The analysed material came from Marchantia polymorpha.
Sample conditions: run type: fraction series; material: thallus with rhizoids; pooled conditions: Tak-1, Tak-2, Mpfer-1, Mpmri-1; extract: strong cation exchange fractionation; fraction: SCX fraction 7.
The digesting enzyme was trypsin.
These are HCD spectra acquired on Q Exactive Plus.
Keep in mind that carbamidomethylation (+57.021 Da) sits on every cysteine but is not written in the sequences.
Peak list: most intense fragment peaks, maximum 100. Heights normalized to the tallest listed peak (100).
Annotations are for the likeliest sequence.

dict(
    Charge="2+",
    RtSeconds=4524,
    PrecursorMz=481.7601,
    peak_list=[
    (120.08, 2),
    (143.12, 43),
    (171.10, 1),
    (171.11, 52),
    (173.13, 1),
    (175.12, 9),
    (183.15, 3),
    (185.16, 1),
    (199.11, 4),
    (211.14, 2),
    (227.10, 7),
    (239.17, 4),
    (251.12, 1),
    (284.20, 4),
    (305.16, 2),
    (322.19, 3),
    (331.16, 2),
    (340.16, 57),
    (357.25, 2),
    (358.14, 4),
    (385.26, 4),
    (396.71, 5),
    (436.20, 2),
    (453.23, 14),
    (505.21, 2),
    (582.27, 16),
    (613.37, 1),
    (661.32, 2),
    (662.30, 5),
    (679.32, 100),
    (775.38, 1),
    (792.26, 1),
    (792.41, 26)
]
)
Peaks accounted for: 175.12 [y_1 +R], 322.19 [y_2 +F], 453.23 [y_3 +M], 582.27 [y_4 +E], 679.32 [y_5 +P], 340.16 [y_5^2+], 792.41 [y_6 +L], 396.71 [y_6^2+], 171.11 [b_2 +AV], 284.20 [b_3 +L], 305.16 [y_2-NH3], 436.20 [y_3-NH3], 661.32 [y_5-H2O], 662.30 [y_5-NH3], 331.16 [y_5-H2O^2+], 775.38 [y_6-NH3], 143.12 [a_2], 183.15 [internal-LP-CO], 199.11 [internal-PE-CO], 211.14 [internal-LP], 227.10 [internal-PE], 358.14 [internal-PEM], 505.21 [internal-PEMF], 120.08 [Imm-F]
Best match: AVLPEMFR, confident
Modifications: none; Mass error: +0.1 ppm; Share of listed intensity explained: 96%; From protein: aconitate hydratase (AXG93_1409s1050, A0A176WHX0); Protein positions: 841-848; Observed mass: 961.506 Da